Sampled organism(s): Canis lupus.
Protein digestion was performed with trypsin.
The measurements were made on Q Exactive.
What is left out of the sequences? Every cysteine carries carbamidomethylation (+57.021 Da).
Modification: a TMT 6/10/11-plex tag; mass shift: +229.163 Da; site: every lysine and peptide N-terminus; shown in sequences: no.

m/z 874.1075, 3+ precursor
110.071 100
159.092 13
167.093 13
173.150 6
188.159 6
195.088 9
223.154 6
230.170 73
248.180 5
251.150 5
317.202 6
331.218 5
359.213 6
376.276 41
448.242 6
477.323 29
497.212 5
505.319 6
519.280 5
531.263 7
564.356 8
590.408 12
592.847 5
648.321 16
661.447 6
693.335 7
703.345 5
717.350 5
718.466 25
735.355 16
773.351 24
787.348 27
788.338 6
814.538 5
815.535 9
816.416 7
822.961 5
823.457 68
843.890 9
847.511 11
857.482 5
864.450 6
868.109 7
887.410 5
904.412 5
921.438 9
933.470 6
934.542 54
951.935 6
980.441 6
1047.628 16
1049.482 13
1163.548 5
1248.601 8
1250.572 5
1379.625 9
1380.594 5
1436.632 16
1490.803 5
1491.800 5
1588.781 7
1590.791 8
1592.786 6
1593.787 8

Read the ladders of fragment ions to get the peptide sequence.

The precursor ion at m/z 874.1075 carries charge 3+, so its neutral mass is 2619.301 Da.

The y ions, taken from the C-terminus, build up from water plus a proton (19.018):
y1 376.276: +357.258 = K(+229.16)
y2 477.323: +101.047 = T
y3 590.408: +113.085 = L/I
y4 661.447: +71.039 = A
y5 718.466: +57.019 = G
y6 847.511: +129.045 = E
y7 934.542: +87.031 = S
y8 1047.628: +113.086 = L/I
Subtracting the last y ion from MH+: 1572.68 = an unassigned stretch

b ions: N-terminus first, starting mass one proton (1.007):
b1 317.202: +316.195 = S with the terminal +229.16
b2 448.242: +131.040 = M
b3 519.280: +71.038 = A
b4 648.321: +129.041 = E
b5 735.355: +87.034 = S
b6 921.438: +186.083 = W
b7 1049.482: +128.044 = Q
b ion 1250.572: +201.090 = a gap that may be N + S (this step gives no order)
b ion 1379.625: +129.053 = E
b ion 1436.632: +57.007 = G

Given the precursor mass, the b ion at 1436.632 and the y ion at 1047.628 break bonds that are 137.06 apart: H

From these steps alone: SMAESWQ{201.090}EGHLSEGALTK. L stands for leucine or isoleucine, which have the same mass.

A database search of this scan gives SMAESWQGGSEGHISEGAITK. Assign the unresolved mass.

The gap of 201.090 is GGS, calculated 201.075.
Peptide mass: 2619.300 Da (calculated).

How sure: very strong, 99%
Peaks accounted for:
| m/z | ion |
|---|---|
| 376.276 | y1 +K |
| 477.323 | y2 +T |
| 590.408 | y3 +I |
| 661.447 | y4 +A |
| 718.466 | y5 +G |
| 847.511 | y6 +E |
| 934.542 | y7 +S |
| 1047.628 | y8 +I |
| 592.847 | y9++ +H |
| 317.202 | b1 +S |
| 448.242 | b2 +M |
| 519.280 | b3 +A |
| 648.321 | b4 +E |
| 735.355 | b5 +S |
| 921.438 | b6 +W |
| 1049.482 | b7 +Q |
| 1163.548 | b9 +GG |
| 1250.572 | b10 +S |
| 1379.625 | b11 +E |
| 1436.632 | b12 +G |
| 787.348 | b13++ +H |
| 843.890 | b14++ +I |
| 887.410 | b15++ +S |
| 951.935 | b16++ +E |
| 980.441 | b17++ +G |
| 717.350 | b5-H2O |
| 868.109 | parent-H2O+++ |
| 167.093 | GH-CO internal |
| 195.088 | GH internal |
| 223.154 | HI-CO internal |
| 251.150 | HI internal |
| 110.071 | Imm-H |
| 159.092 | Imm-W |
| 230.170 | intact tag |